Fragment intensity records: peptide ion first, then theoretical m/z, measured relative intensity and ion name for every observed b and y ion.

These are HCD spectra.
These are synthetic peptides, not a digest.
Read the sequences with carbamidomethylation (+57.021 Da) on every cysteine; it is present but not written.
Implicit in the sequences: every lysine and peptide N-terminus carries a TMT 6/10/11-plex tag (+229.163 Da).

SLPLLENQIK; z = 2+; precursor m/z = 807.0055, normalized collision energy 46
MZ:317.202 | rel:1.00 | ann:b1+ / MZ:376.276 | rel:0.32 | ann:y1+ / MZ:430.286 | rel:0.46 | ann:b2+ / MZ:489.360 | rel:0.12 | ann:y2+ / MZ:527.339 | rel:0.08 | ann:b3+ / MZ:617.418 | rel:0.04 | ann:y3+
MZ:640.423 | rel:0.19 | ann:b4+ / MZ:731.461 | rel:0.05 | ann:y4+ / MZ:753.507 | rel:0.06 | ann:b5+ / MZ:860.504 | rel:0.03 | ann:y5+ / MZ:882.550 | rel:0.03 | ann:b6+ / MZ:973.588 | rel:0.02 | ann:y6+
MZ:996.593 | rel:0.02 | ann:b7+ / MZ:1183.725 | rel:0.01 | ann:y8+

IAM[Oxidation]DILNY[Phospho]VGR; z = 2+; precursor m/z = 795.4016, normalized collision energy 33
MZ:175.119 | rel:0.41 | ann:y1+ / MZ:232.140 | rel:0.34 | ann:y2+ / MZ:331.209 | rel:0.11 | ann:y3+ / MZ:343.254 | rel:1.00 | ann:b1+ / MZ:414.291 | rel:0.46 | ann:b2+ / MZ:561.327 | rel:0.10 | ann:b3+
MZ:574.238 | rel:0.10 | ann:y4+ / MZ:676.354 | rel:0.49 | ann:b4+ / MZ:688.281 | rel:0.20 | ann:y5+ / MZ:789.438 | rel:0.22 | ann:b5+ / MZ:801.365 | rel:0.31 | ann:y6+ / MZ:902.522 | rel:0.22 | ann:b6+
MZ:914.450 | rel:0.80 | ann:y7+ / MZ:1016.565 | rel:0.09 | ann:b7+ / MZ:1029.476 | rel:0.21 | ann:y8+ / MZ:1176.512 | rel:0.08 | ann:y9+ / MZ:1247.549 | rel:0.23 | ann:y10+ / MZ:1259.594 | rel:0.08 | ann:b8+
MZ:1358.663 | rel:0.07 | ann:b9+ / MZ:1415.684 | rel:0.09 | ann:b10+

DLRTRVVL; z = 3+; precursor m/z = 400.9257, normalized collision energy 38
MZ:132.102 | rel:0.10 | ann:y1+ / MZ:231.170 | rel:0.04 | ann:y2+ / MZ:307.695 | rel:0.05 | ann:b3++ / MZ:345.197 | rel:1.00 | ann:b1+ / MZ:358.219 | rel:0.02 | ann:b4++ / MZ:372.248 | rel:0.61 | ann:y6++
MZ:428.790 | rel:0.44 | ann:y7++ / MZ:436.269 | rel:0.02 | ann:b5++ / MZ:458.281 | rel:0.03 | ann:b2+ / MZ:587.388 | rel:0.06 | ann:y5+

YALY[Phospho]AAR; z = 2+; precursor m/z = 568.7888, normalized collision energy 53
MZ:175.119 | rel:0.92 | ann:y1+ / MZ:246.156 | rel:0.14 | ann:y2+ / MZ:317.193 | rel:0.08 | ann:y3+ / MZ:393.234 | rel:0.59 | ann:b1+ / MZ:464.271 | rel:1.00 | ann:b2+ / MZ:560.223 | rel:0.04 | ann:y4+
MZ:577.355 | rel:0.62 | ann:b3+ / MZ:744.344 | rel:0.05 | ann:y6+ / MZ:820.384 | rel:0.11 | ann:b4+

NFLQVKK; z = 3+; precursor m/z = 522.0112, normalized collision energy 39
MZ:344.213 | rel:1.00 | ann:b1+ / MZ:367.270 | rel:0.19 | ann:y2++ / MZ:376.276 | rel:0.91 | ann:y1+ / MZ:416.805 | rel:0.32 | ann:y3++ / MZ:480.834 | rel:0.59 | ann:y4++ / MZ:491.282 | rel:0.76 | ann:b2+
MZ:537.376 | rel:0.75 | ann:y5++ / MZ:594.879 | rel:0.36 | ann:b6++ / MZ:604.366 | rel:0.86 | ann:b3+ / MZ:610.910 | rel:0.95 | ann:y6++ / MZ:732.424 | rel:0.51 | ann:b4+ / MZ:831.493 | rel:0.25 | ann:b5+
MZ:960.661 | rel:0.11 | ann:y4+

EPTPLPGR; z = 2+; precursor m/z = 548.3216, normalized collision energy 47
MZ:175.119 | rel:0.70 | ann:y1+ / MZ:232.140 | rel:0.04 | ann:y2+ / MZ:329.193 | rel:0.62 | ann:y3+ / MZ:359.213 | rel:1.00 | ann:b1+ / MZ:442.277 | rel:0.04 | ann:y4+ / MZ:456.266 | rel:0.10 | ann:b2+
MZ:557.313 | rel:0.48 | ann:b3+ / MZ:640.378 | rel:0.03 | ann:y6+ / MZ:654.366 | rel:0.01 | ann:b4+ / MZ:737.430 | rel:0.42 | ann:y7+ / MZ:767.450 | rel:0.07 | ann:b5+

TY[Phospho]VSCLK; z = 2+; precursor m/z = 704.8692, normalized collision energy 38
MZ:331.218 | rel:0.31 | ann:b1+ / MZ:376.276 | rel:1.00 | ann:y1+ / MZ:489.360 | rel:0.24 | ann:y2+ / MZ:574.248 | rel:0.27 | ann:b2+ / MZ:649.390 | rel:0.30 | ann:y3+ / MZ:673.316 | rel:0.38 | ann:b3+
MZ:736.422 | rel:0.54 | ann:y4+ / MZ:760.348 | rel:0.12 | ann:b4+ / MZ:835.491 | rel:0.19 | ann:y5+ / MZ:920.379 | rel:0.17 | ann:b5+ / MZ:1033.463 | rel:0.22 | ann:b6+ / MZ:1078.521 | rel:0.12 | ann:y6+

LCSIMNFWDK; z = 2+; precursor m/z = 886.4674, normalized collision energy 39
MZ:343.254 | rel:0.47 | ann:b1+ / MZ:376.276 | rel:1.00 | ann:y1+ / MZ:491.303 | rel:0.25 | ann:y2+ / MZ:503.285 | rel:0.40 | ann:b2+ / MZ:590.317 | rel:0.64 | ann:b3+ / MZ:677.382 | rel:0.25 | ann:y3+
MZ:703.401 | rel:0.46 | ann:b4+ / MZ:824.450 | rel:0.16 | ann:y4+ / MZ:834.442 | rel:0.32 | ann:b5+ / MZ:938.493 | rel:0.13 | ann:y5+ / MZ:948.484 | rel:0.41 | ann:b6+ / MZ:1069.534 | rel:0.15 | ann:y6+
MZ:1095.553 | rel:0.14 | ann:b7+ / MZ:1182.618 | rel:0.03 | ann:y7+ / MZ:1269.650 | rel:0.04 | ann:y8+ / MZ:1281.632 | rel:0.03 | ann:b8+ / MZ:1396.659 | rel:0.09 | ann:b9+ / MZ:1429.681 | rel:0.05 | ann:y9+

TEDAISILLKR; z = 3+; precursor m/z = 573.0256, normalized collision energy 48
MZ:175.119 | rel:0.50 | ann:y1+ / MZ:266.692 | rel:0.01 | ann:y2++ / MZ:323.234 | rel:0.03 | ann:y3++ / MZ:331.218 | rel:0.13 | ann:b1+ / MZ:379.776 | rel:0.04 | ann:y4++ / MZ:436.318 | rel:0.02 | ann:y5++
MZ:460.260 | rel:0.15 | ann:b2+ / MZ:479.834 | rel:0.04 | ann:y6++ / MZ:532.377 | rel:0.05 | ann:y2+ / MZ:536.376 | rel:0.03 | ann:y7++ / MZ:571.895 | rel:0.16 | ann:y8++ / MZ:575.287 | rel:1.00 | ann:b3+
MZ:629.408 | rel:0.05 | ann:y9++ / MZ:645.461 | rel:0.05 | ann:y3+ / MZ:646.325 | rel:0.66 | ann:b4+ / MZ:693.930 | rel:0.04 | ann:y10++ / MZ:758.545 | rel:0.07 | ann:y4+ / MZ:759.409 | rel:0.21 | ann:b5+
MZ:771.979 | rel:0.04 | ann:b10++ / MZ:846.441 | rel:0.22 | ann:b6+ / MZ:871.629 | rel:0.04 | ann:y5+ / MZ:958.661 | rel:0.14 | ann:y6+ / MZ:959.525 | rel:0.03 | ann:b7+ / MZ:1071.745 | rel:0.03 | ann:y7+
MZ:1142.782 | rel:0.02 | ann:y8+ / MZ:1257.809 | rel:0.02 | ann:y9+

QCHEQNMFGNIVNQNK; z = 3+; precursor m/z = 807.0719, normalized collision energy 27
MZ:366.714 | rel:0.05 | ann:y4++ / MZ:376.276 | rel:0.17 | ann:y1+ / MZ:392.684 | rel:0.07 | ann:b4++ / MZ:456.713 | rel:0.11 | ann:b5++ / MZ:490.319 | rel:0.19 | ann:y2+ / MZ:513.735 | rel:0.54 | ann:b6++
MZ:579.255 | rel:0.50 | ann:b7++ / MZ:618.377 | rel:0.15 | ann:y3+ / MZ:652.789 | rel:0.31 | ann:b8++ / MZ:655.318 | rel:0.06 | ann:b3+ / MZ:681.300 | rel:0.20 | ann:b9++ / MZ:732.420 | rel:0.60 | ann:y4+
MZ:738.322 | rel:1.00 | ann:b10++ / MZ:794.864 | rel:0.71 | ann:b11++ / MZ:831.489 | rel:0.58 | ann:y5+ / MZ:844.398 | rel:0.15 | ann:b12++ / MZ:901.419 | rel:0.06 | ann:b13++ / MZ:912.419 | rel:0.05 | ann:b5+
MZ:944.573 | rel:0.07 | ann:y6+ / MZ:965.448 | rel:0.04 | ann:b14++ / MZ:1026.462 | rel:0.05 | ann:b6+ / MZ:1058.616 | rel:0.05 | ann:y7+ / MZ:1115.637 | rel:0.13 | ann:y8+ / MZ:1157.503 | rel:0.04 | ann:b7+
MZ:1262.705 | rel:0.06 | ann:y9+

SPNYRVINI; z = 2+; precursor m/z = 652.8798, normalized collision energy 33
MZ:132.102 | rel:0.03 | ann:y1+ / MZ:246.145 | rel:0.26 | ann:y2+ / MZ:317.202 | rel:1.00 | ann:b1+ / MZ:359.229 | rel:0.03 | ann:y3+ / MZ:424.235 | rel:0.38 | ann:b5++ / MZ:473.769 | rel:0.18 | ann:b6++
MZ:494.782 | rel:0.02 | ann:y8++ / MZ:528.298 | rel:0.23 | ann:b3+ / MZ:530.311 | rel:0.32 | ann:b7++ / MZ:587.333 | rel:0.59 | ann:b8++ / MZ:614.398 | rel:0.03 | ann:y5+ / MZ:691.361 | rel:0.08 | ann:b4+
MZ:777.462 | rel:0.04 | ann:y6+ / MZ:847.462 | rel:0.02 | ann:b5+ / MZ:946.531 | rel:0.02 | ann:b6+ / MZ:988.557 | rel:0.64 | ann:y8+ / MZ:1059.615 | rel:0.02 | ann:b7+

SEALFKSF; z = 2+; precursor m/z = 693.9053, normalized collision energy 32
MZ:317.202 | rel:0.22 | ann:b1+ / MZ:446.245 | rel:0.64 | ann:b2+ / MZ:517.282 | rel:0.58 | ann:b3+ / MZ:567.850 | rel:1.00 | ann:b6++ / MZ:610.376 | rel:0.48 | ann:y3+ / MZ:611.366 | rel:0.76 | ann:b7++
MZ:630.366 | rel:0.76 | ann:b4+ / MZ:757.445 | rel:0.56 | ann:y4+ / MZ:777.434 | rel:0.56 | ann:b5+ / MZ:870.529 | rel:0.37 | ann:y5+ / MZ:941.566 | rel:0.59 | ann:y6+ / MZ:1070.608 | rel:0.38 | ann:y7+